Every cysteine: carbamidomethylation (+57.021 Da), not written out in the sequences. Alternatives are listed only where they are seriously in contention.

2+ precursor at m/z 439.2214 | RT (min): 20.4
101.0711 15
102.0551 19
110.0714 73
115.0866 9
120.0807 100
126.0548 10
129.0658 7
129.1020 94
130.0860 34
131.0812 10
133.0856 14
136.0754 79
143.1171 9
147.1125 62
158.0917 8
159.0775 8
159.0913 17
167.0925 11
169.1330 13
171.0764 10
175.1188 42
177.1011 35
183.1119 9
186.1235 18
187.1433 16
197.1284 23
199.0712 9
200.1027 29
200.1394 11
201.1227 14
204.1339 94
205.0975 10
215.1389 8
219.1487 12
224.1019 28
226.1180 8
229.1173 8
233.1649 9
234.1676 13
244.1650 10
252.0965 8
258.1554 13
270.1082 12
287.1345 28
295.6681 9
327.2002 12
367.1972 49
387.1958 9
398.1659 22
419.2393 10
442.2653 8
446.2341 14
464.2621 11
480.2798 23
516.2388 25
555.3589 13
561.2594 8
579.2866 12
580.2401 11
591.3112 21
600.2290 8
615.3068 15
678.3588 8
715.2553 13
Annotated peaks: 147.1125: y1 +K | 204.1339: y2 +G | 367.1972: y3 +Y | 480.2798: y4 +L | 199.0712: b2 +[Gln->pyro-Glu]-QS | 270.1082: b3 +A | 398.1659: b4 +Q | 129.1020: y1-H2O | 130.0860: y1-NH3 | 186.1235: y2-H2O | 591.3112: y5-NH3 | 252.0965: b3-H2O | 171.0764: a2 | 287.1345: internal-SAQ | 101.0711: imm. Q | 136.0754: imm. Y
Rank 1: [Gln->pyro-Glu]-QSAQLYGK
Probability correct: 90%
Other candidates: none in contention
Mods: cyclisation to pyroglutamate on the N-terminus | Chemical formula: C39H60N10O13 | Explained intensity: 42% | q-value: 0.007 | Residues the ladder does not order: Q1-S2

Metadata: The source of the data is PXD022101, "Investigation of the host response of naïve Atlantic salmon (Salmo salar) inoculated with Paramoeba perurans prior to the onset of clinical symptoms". Taxon: Salmo salar. Recorded for this sample: material: blood serum. Proteins were subjected to digestion with trypsin. For these measurements the instrument was Q Exactive and fragmentation was done by HCD.